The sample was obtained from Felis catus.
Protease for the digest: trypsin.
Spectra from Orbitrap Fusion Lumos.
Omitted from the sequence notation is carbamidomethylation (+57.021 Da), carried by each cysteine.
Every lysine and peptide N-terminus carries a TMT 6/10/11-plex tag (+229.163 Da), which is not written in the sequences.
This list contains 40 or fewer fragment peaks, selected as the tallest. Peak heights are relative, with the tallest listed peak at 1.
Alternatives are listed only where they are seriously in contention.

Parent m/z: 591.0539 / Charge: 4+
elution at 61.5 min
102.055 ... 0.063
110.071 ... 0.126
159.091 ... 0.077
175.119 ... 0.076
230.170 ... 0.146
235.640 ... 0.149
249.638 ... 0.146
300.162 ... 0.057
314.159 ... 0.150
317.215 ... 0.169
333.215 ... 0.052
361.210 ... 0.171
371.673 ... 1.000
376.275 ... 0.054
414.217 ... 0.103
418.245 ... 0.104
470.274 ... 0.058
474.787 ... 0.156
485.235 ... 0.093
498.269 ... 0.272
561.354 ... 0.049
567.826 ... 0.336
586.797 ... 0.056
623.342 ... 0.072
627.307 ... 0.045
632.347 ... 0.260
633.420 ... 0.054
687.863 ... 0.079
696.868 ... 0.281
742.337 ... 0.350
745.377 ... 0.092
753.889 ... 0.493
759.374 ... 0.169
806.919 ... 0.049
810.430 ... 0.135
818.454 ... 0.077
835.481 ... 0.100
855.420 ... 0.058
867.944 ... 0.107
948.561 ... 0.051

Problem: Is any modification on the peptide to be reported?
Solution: Negative.

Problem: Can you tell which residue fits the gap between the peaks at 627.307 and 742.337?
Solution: Observed difference: 115.030. Matching residue: aspartate (D). Residue mass: 115.027.

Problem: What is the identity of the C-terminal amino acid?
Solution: R (arginine).

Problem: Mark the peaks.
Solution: y1 175.119, y3 633.420, y3++ 317.215, y5 835.481, y5++ 418.245, y6 948.561, y6++ 474.787, y7++ 567.826, y8++ 632.347, y9++ 696.868, y10++ 753.889, y11++ 810.430, y12++ 867.944, b1 361.210, b2 498.269, b2++ 249.638, b3 627.307, b3++ 314.159, b4 742.337, b4++ 371.673, b5 855.420, b6++ 485.235, y5-NH3 818.454, y8-H2O++ 623.342, y9-H2O++ 687.863, y10-NH3++ 745.377, a1 333.215, a2 470.274, precursor-NH3++++ 586.797, imm E 102.055, imm H 110.071, imm W 159.091, cleaved tag 230.170

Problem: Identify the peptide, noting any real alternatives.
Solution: MHEDINEEWISDKTR - very strong